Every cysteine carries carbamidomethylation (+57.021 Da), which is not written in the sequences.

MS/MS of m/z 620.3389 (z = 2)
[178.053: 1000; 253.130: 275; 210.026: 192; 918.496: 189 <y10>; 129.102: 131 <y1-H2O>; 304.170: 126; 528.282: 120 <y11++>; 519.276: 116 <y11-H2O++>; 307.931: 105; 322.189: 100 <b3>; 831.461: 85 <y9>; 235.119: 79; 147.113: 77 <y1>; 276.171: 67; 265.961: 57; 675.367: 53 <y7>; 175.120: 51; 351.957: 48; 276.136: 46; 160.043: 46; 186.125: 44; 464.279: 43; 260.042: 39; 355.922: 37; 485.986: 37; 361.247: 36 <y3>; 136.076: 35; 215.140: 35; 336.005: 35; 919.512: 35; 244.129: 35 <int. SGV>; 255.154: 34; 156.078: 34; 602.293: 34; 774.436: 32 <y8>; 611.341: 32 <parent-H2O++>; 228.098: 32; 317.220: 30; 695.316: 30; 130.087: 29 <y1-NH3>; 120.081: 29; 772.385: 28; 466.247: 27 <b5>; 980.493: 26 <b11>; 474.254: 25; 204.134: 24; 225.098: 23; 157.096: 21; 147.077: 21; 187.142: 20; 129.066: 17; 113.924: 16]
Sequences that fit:
1) ALHSGVAGADTLK - 0.99
PTMs: none; Monoisotopic mass: 1238.6619 Da; Explained intensity: 28%; Protein match: Sal-like protein 4 (Sall4, Q8BX22); Location: 241-253; Taxon: Mus musculus; Precursor neutral mass: 1238.663 Da; Specificity: one end was not made by the enzyme; Order not shown by the fragments: A1-L2, A7-D10

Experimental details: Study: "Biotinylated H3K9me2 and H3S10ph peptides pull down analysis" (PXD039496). The sample was obtained from Mus musculus. Sample conditions: strain: EGFP-SSC cell line; material: spermatogonial stem cell lysate; treatment: H3K9me2 peptide bait; time: 48 h differentiation co-culture; extract: biotin-streptavidin peptide pull-down, on-bead digest. Peptides were produced with trypsin as the protease. Instrument = Orbitrap Fusion Lumos. The peak lists were processed by MaxQuant, which moves fragments of known charge to their 1+ m/z.